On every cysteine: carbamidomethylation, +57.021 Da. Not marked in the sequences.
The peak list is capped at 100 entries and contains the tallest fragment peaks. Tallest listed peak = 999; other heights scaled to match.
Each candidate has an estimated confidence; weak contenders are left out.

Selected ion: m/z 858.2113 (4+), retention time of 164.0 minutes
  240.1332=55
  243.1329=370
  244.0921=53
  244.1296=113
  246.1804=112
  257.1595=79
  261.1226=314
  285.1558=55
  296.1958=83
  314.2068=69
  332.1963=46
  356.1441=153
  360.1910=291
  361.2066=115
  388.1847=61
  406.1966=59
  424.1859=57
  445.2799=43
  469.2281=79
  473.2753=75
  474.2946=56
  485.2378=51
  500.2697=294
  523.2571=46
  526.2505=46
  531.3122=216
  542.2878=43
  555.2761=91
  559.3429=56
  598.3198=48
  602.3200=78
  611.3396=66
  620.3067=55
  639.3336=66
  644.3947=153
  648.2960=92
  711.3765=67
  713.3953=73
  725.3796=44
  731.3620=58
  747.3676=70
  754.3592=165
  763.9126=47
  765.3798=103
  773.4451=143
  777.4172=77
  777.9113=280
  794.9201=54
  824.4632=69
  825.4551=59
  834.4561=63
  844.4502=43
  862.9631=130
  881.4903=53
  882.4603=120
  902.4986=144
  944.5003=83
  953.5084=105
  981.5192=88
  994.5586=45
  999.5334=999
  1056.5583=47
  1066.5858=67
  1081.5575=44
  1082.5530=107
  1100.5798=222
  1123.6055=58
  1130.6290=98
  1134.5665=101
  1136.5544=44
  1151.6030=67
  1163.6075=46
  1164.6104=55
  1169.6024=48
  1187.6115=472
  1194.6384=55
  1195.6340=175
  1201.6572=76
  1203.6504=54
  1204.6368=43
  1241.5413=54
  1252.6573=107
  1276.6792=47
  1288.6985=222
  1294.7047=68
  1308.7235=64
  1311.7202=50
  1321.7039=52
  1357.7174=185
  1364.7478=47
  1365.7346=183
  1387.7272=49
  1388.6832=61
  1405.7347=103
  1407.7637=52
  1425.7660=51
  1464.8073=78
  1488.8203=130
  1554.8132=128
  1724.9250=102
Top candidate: EIYPYVIQELRPTLNELGISTPEELGLDKV picked at isotope +1
Posterior probability: 50%
Also possible: EIYPYVIQ(+0.98)ELRPTLNELGISTPEELGLDKV (25%); EIYPYVIQELR(+0.98)PTLNELGISTPEELGLDKV (10%)
From protein: Cytochrome c oxidase subunit 5A, mitochondrial (Cox5a, P12787) | Location: 117-146
Peak annotations (first sequence):
243.1329 b2
244.0921 internal-NE
244.1296 internal-DK
246.1804 y2
261.1226 internal-YP
356.1441 internal-PEE
360.1910 internal-PYV
361.2066 y3
388.1847 b3-H2O
406.1966 b3
424.1859 internal-YPY
469.2281 internal-PEEL
473.2753 internal-PYVI
474.2946 y4
485.2378 b4-H2O
500.2697 y9++
523.2571 internal-YPYV
526.2505 internal-PEELG
531.3122 y5
555.2761 internal-PTLNE
639.3336 internal-PEELGL
644.3947 y6
648.2960 b5-H2O
747.3676 b6-H2O
765.3798 b6
773.4451 y7
981.5192 y9-H2O
999.5334 y9
1056.5583 b18-NH3++
1100.5798 y10
1169.6024 y11-H2O
1187.6115 y11
1357.7174 y13
1387.7272 b11-NH3

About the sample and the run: Sample organism: Mus musculus. Experimental condition: genotype: wild type. Digestion of the proteins employed trypsin. Peptides were fragmented with HCD and the spectra were recorded on Q Exactive Plus.